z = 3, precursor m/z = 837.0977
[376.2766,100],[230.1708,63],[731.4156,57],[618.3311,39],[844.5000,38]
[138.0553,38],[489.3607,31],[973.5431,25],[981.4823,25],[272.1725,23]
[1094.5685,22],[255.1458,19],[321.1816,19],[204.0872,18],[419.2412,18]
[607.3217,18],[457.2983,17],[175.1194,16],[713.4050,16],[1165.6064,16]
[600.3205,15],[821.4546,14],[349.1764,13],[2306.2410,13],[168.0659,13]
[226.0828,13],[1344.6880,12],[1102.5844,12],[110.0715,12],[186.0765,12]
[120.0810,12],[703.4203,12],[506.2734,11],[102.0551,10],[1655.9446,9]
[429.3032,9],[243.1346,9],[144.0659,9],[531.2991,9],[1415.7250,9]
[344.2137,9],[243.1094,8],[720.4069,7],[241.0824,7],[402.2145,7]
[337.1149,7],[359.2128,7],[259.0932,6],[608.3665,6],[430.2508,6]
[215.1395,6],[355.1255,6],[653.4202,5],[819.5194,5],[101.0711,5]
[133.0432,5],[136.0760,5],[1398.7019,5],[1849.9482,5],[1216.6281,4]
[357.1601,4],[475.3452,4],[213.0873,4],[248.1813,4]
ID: (tmt)-EATSILEENQALC(cam)TITSFPR
Conf.: almost certain
Modifications: a TMT 6/10/11-plex tag on the N-terminus and carbamidomethylation on C13
Precursor error: -0.8 ppm
Matched intensity: 60%
Protein's organism: Homo sapiens
Residues the ladder does not order: none
What each peak is:
101.07,Q immonium
102.06,E immonium
120.08,F immonium
133.04,C(cam) immonium
175.12,y(1)
215.14,TI internal
230.17,intact tag
241.08,EE-H2O internal
243.11,NQ internal
243.13,LE internal
255.15,y(2)-NH3
259.09,EE internal
272.17,y(2)
359.21,b(1)
402.21,y(3)-NH3
419.24,y(3)
430.25,b(2)
506.27,y(4)
531.30,b(3)
600.32,b(4)-H2O
607.32,y(5)
618.33,b(4)
703.42,a(5)
713.41,b(5)-H2O
720.41,y(6)
731.42,b(5)
821.45,y(7)
844.50,b(6)
973.54,b(7)
981.48,y(8)
1094.57,y(9)
1102.58,b(8)
1165.61,y(10)
1216.63,b(9)
1344.69,b(10)
1398.70,b(11)-NH3
1415.73,b(11)

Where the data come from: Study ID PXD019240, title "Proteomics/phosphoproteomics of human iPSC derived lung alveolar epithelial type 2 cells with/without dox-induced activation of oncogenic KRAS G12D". This sample is of Homo sapiens origin. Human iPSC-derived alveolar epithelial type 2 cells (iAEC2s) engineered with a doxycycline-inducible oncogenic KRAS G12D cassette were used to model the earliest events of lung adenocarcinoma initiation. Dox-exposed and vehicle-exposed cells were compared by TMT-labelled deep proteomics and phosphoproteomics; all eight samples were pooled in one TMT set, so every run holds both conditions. Recorded for this sample: strain: iPSC line with NKX2-1 GFP and SFTPC tdTomato reporters; material: iPSC-derived alveolar epithelial type 2 cells; genotype: doxycycline-inducible KRAS G12D in AAVS1; extract: whole proteome; tmt mix: doxycycline vs vehicle. The enzyme used for digestion was trypsin. MS instrument: Q Exactive HF-X. Note that fragments of known charge are reported as if singly charged.